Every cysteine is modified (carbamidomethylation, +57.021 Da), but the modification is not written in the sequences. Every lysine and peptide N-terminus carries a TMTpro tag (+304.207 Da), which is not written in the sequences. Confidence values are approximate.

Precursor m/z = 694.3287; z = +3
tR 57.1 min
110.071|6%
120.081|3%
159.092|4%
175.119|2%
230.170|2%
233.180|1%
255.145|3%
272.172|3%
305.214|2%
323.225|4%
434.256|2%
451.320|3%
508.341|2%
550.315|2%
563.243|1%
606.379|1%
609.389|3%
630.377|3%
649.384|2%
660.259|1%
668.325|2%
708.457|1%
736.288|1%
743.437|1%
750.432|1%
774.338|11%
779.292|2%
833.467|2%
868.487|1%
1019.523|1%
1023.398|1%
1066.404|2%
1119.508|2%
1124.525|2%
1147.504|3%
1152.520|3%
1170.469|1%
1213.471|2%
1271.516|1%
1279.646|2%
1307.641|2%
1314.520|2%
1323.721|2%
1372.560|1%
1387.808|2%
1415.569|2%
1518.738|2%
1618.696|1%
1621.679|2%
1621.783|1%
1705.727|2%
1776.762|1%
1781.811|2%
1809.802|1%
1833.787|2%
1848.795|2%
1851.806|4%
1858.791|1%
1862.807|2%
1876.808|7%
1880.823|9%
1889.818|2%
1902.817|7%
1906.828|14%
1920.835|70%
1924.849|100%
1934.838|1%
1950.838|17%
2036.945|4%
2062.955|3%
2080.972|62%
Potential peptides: {"ASSVTTFTGEPNMCPR, carrying a sodium ion in place of a proton (+21.982 Da) at an undetermined site": "40%"}
Explained peaks:
F immonium: 120.081
y1: 175.119
y2-17: 255.145
y2: 272.172
cleaved tag: 305.214
b3: 550.315
y4: 563.243
b4: 649.384
y5-17: 660.259
b5: 750.432
y6: 774.338
b6-18: 833.467
y9-17: 1066.404
y10-17: 1213.471
a10: 1279.646
b10: 1307.641
y11-17: 1314.520
y12-17: 1415.569
b12: 1518.738
y14: 1618.696
y15: 1705.727
a14: 1781.811
b14: 1809.802
b15-17: 1889.818
p: 2080.972

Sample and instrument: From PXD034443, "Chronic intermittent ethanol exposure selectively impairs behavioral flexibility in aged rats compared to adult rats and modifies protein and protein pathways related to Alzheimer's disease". Material from Rattus norvegicus was analysed. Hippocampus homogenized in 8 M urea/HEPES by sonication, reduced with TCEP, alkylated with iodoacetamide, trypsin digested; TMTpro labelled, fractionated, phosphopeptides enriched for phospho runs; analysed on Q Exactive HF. Conditions of this sample: material: hippocampus; time: young adult (8 weeks old at start); tmt mix: ethanol gavage and water gavage rats; fraction: 24. Peptides were generated by digestion with trypsin. For these measurements the instrument was Q Exactive HF.